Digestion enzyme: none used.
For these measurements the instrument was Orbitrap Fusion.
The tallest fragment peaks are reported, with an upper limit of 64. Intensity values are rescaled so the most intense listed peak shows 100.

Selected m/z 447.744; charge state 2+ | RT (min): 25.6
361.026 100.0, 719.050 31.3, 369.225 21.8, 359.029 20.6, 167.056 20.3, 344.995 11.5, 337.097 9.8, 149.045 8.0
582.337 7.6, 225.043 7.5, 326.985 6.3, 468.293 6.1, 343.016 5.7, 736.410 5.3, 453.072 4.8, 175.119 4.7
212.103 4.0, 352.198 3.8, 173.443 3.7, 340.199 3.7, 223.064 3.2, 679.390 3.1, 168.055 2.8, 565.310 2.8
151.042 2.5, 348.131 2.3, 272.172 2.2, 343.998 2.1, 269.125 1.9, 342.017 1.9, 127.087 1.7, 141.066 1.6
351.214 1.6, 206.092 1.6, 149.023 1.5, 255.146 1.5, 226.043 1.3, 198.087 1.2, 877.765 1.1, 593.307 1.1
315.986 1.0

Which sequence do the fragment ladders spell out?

Neutral mass 893.473 Da (precursor m/z 447.744, 2+).

y ladder as read from the C-terminus, with water plus a proton (19.018) as the base:
y1 175.119: +156.101 = R
y2 272.172: +97.053 = P
y3 369.225: +97.053 = P
y4 468.293: +99.068 = V
y5 582.337: +114.044 = N
y6 679.390: +97.053 = P
y7 736.410: +57.020 = G
From the final y ion to the whole peptide (MH+): 158.07 = tentatively A + S, or G + T, order unknown

Putting the steps together: [158.07]GPNVPPR. This is not a full sequence.

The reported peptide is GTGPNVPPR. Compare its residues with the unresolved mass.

GT weighs 158.069, for the gap of 158.07.
Peptide mass: 893.472 Da (calculated).

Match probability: 99%
Peak annotations:
b2-H2O 141.066
y1 175.119
b3-H2O 198.087
y2-NH3 255.146
y2 272.172
y6++ 340.199
y3-H2O 351.214
y3-NH3 352.198
y3 369.225
y4 468.293
y5-NH3 565.310
y5 582.337
y6 679.390
y7 736.410